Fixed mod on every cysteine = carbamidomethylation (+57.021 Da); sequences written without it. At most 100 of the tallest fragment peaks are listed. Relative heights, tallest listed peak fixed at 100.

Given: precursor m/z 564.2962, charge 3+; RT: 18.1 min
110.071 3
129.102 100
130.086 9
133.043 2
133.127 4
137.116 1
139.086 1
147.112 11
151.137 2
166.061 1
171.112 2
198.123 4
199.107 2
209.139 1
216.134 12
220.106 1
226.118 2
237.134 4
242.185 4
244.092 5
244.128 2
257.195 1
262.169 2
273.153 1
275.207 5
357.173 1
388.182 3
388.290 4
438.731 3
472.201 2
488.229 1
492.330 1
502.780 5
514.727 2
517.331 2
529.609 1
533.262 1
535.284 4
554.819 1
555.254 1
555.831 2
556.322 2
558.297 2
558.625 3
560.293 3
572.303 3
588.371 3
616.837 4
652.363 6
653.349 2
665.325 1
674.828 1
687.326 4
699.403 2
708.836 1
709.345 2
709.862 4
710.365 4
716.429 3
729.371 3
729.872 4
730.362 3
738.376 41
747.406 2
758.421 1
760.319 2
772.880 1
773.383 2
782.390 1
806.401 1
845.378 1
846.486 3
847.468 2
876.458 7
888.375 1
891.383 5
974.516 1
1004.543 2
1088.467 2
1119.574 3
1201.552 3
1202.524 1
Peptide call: SKGDALDKCQAELKK, firm
Mods: only the fixed ones; Monoisotopic mass: 1689.8720 Da; Precursor mass error: -3.1 ppm; Intensity explained: 79%; Protein: BAR/IMD domain-containing adapter protein 2 (BAIAP2, Q9UQB8); Location: 129-143; Order not fixed by the main ion series: none
Interpreted peaks: 129.10 [y1-H2O]; 130.09 [y1-NH3]; 133.04 [imm C(cam)]; 147.11 [y1]; 198.12 [b2-H2O]; 199.11 [b2-NH3]; 216.13 [b2]; 242.19 [internal LK]; 244.09 [internal GDA]; 244.13 [internal DK]; 257.20 [y2-H2O]; 273.15 [b3]; 275.21 [y2]; 357.17 [internal GDAL]; 388.18 [b4]; 388.29 [y3]; 438.73 [y7++]; 488.23 [b9++]; 502.78 [y8++]; 517.33 [y4]; 535.28 [y14+++]; 558.30 [parent-H2O+++]; 558.63 [parent-NH3+++]; 560.29 [y9++]; 572.30 [b6]; 588.37 [y5]; 616.84 [y10++]; 652.36 [y11++]; 687.33 [b7]; 699.40 [y6-NH3]; 708.84 [b13++]; 709.86 [y12++]; 710.37 [y12++ iso1]; 716.43 [y6]; 729.37 [y13-H2O++]; 729.87 [y13-NH3++]; 738.38 [y13++]; 772.88 [b14++]; 773.38 [b14++ iso1]; 876.46 [y7]; 1004.54 [y8]; 1119.57 [y9]

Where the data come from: This one is from Homo sapiens. Conditions of this sample: extract: whole proteome; method: triplex SILAC (light/medium/heavy), basic reversed-phase fractionation, Q Exactive; silac mix: light lenalidomide 1 uM, medium lenalidomide 10 uM, heavy DMSO; fraction: 11. Proteolysis was carried out with trypsin. Fragmentation mode: HCD.